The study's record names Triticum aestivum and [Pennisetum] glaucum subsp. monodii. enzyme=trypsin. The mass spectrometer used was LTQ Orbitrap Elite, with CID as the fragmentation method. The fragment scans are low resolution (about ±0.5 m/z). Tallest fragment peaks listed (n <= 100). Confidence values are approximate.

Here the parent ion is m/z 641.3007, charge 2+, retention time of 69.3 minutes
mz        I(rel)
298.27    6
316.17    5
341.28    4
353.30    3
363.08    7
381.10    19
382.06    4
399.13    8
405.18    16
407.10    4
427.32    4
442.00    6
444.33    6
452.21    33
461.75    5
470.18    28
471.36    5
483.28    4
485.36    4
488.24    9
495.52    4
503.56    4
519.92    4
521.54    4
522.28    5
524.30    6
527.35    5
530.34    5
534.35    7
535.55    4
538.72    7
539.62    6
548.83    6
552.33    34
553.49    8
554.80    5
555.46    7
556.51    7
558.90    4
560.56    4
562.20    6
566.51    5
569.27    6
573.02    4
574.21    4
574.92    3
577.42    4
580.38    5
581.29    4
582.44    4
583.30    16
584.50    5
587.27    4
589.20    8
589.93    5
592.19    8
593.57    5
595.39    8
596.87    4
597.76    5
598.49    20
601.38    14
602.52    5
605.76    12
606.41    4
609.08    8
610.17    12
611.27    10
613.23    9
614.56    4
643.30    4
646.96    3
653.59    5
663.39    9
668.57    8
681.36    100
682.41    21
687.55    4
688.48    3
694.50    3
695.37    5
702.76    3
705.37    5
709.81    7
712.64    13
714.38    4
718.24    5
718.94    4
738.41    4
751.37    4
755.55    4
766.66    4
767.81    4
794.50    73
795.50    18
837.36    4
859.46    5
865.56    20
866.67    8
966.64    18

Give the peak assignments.
  298.27 b3-H2O
  316.17 b3
  399.13 b4-H2O
  405.18 y3
  470.18 b5-H2O
  471.36 b5-H2O isotope
  488.24 b5
  534.35 y4-H2O
  552.33 y4
  553.49 y4 isotope
  583.30 b6-H2O
  584.50 b6-H2O isotope
  601.38 b6
  602.52 b6 isotope
  663.39 y5-H2O
  681.36 y5
  682.41 y5 isotope
  794.50 y6
  795.50 y6 isotope
  859.46 b8-H2O
  865.56 y7
  866.67 y7 isotope
  966.64 y8

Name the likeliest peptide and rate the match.
EGETAIEFTER
Conf.: 99%

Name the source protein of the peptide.
Phospholipid/glycerol acyltransferase domain-containing protein (CAMPLR22A2D_LOCUS2099, A0A7H4LFV1, Triticum aestivum), residues 377 to 387 (not unique: other genes encoding it, 2).

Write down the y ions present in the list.
y3, y4, y5, y6, y7 and y8.

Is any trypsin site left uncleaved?
Count: 0.